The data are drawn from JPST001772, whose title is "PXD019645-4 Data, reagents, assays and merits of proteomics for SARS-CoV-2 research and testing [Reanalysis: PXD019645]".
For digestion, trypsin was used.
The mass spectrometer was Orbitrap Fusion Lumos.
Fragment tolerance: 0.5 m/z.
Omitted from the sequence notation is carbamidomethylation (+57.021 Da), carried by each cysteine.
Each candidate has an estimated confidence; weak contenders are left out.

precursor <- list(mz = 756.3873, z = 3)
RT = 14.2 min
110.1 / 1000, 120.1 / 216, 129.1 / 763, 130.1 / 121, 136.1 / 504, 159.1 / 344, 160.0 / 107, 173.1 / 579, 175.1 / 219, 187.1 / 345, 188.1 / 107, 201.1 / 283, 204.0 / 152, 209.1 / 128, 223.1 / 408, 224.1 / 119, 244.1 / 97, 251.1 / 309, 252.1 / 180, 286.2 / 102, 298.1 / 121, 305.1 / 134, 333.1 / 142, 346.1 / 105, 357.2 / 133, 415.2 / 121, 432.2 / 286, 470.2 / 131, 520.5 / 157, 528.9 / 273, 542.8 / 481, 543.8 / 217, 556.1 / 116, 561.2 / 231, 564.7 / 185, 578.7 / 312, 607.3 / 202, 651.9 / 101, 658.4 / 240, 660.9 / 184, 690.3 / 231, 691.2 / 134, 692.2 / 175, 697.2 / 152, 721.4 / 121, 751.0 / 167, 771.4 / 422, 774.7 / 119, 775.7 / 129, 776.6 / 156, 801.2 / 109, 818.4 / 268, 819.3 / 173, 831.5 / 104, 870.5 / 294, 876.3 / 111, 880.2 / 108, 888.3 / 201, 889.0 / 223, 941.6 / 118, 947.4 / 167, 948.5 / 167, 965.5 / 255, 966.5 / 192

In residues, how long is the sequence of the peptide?
The peptide has 19 residues.

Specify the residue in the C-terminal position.
Arginine (R).

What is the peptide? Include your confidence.
YSIKDLLNHAFFQEETGVR (very high, 99%)

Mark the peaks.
{"110.1": "H immonium", "120.1": "F immonium", "136.1": "Y immonium", "175.1": "y1", "223.1": "a2", "251.1": "b2", "415.2": "y4-NH3", "432.2": "y4", "542.8": "b9^2+", "561.2": "y5", "578.7": "b10^2+", "607.3": "b5", "651.9": "b11^2+ or y11-H2O^2+", "660.9": "y11^2+", "690.3": "y6", "691.2": "y6 13C", "774.7": "y13^2+", "818.4": "y7", "819.3": "y7 13C", "888.3": "y15^2+", "947.4": "b8 or y8-H2O", "948.5": "y8-NH3", "965.5": "y8", "966.5": "y8 13C"}

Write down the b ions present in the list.
b2, b5, b9 and b10.

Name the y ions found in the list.
y1, y4, y5, y6, y7, y8, y11, y13 and y15.